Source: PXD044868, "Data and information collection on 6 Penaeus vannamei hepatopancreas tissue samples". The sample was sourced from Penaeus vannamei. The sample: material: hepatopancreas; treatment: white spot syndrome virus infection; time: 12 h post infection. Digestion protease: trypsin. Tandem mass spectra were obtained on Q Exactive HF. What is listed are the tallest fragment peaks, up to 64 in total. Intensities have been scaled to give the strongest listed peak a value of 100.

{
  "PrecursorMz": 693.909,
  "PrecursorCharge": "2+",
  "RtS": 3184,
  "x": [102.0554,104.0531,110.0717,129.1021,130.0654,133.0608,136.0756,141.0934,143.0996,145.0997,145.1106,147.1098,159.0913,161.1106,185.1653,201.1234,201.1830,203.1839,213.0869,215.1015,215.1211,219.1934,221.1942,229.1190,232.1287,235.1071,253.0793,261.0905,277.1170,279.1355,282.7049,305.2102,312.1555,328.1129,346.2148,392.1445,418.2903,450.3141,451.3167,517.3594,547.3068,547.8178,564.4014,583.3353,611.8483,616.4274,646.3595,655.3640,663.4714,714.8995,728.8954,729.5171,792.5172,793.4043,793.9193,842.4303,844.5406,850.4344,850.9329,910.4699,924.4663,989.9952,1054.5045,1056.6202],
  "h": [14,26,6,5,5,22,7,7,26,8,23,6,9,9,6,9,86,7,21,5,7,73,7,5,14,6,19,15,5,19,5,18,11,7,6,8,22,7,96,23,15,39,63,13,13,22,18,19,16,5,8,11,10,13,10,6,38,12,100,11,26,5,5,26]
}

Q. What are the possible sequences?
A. [+304.2054]-LVVLDPDVVN
Confidence: 99%

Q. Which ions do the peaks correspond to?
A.
* 133.06 = y(1)+
* 215.10 = y(2)-NH3+
* 232.13 = y(2)+
* 305.21 = whole tag
* 418.29 = b(1)+
* 517.36 = b(2)+
* 616.43 = b(3)+
* 729.52 = b(4)+
* 844.54 = b(5)+
* 1056.62 = b(7)+

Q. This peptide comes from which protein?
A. Neural-cadherin (C7M84_013360, A0A3R7PEK9), residues 966 to 975.

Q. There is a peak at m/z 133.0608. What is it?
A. m/z 133.0608 is y(1)+: the last residue (N), charge 1+.